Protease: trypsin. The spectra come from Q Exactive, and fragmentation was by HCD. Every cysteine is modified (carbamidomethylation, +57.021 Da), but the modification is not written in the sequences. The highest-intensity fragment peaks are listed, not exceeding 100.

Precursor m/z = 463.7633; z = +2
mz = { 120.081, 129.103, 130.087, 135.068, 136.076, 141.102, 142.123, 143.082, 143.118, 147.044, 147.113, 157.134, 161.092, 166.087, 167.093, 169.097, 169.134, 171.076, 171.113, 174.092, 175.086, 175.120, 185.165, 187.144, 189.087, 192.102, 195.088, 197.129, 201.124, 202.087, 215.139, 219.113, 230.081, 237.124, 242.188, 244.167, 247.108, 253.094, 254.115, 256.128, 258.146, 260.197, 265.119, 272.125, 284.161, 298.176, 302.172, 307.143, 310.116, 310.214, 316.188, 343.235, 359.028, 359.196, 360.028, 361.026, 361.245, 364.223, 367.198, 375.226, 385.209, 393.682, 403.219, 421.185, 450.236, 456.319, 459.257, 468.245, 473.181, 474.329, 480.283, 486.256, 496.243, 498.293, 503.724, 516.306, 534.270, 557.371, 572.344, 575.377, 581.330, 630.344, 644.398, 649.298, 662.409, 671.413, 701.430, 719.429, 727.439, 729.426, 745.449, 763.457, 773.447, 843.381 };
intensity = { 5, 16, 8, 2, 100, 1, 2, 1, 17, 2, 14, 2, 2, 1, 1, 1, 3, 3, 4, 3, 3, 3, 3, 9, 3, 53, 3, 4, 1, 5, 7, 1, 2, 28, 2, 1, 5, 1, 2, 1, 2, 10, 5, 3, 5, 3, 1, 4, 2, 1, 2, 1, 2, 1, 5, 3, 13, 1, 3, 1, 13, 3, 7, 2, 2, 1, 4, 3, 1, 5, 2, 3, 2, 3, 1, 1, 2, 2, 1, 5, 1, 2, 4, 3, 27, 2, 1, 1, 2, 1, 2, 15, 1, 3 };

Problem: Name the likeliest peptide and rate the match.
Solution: YTSTLTLK
How sure: firm
Next best: nothing close

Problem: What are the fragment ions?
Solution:
ion	m/z
imm Y	136.076
a2	237.124
y6	662.409
y1-H2O	129.103
y7	763.457
y1	147.113
y3	361.245
y2	260.197
int(TL-CO)	187.144
y1-NH3	130.087
int(TSTL)	403.219
int(TL)	215.139
b2	265.119
int(STL-H2O)	284.161
y5	575.377
y4	474.329
b2-H2O	247.108
y6-H2O	644.398
int(TL-H2O)	197.129
int(TLT-H2O)	298.176
int(TS)	189.087
int(TS-H2O)	171.076
int(TLT)	316.188
y2-H2O	242.188
y7-H2O	745.449
int(TS-CO)	161.092
y5-H2O	557.371
int(STL)	302.172
y3-H2O	343.235
y4-H2O	456.319
Probably mixed in: AVITYGHDLNCK, charge 3, m/z 464.23; its peaks: b2 171.113, y2 307.143, y3 421.185, y4 534.270, y5 649.298, y7 843.381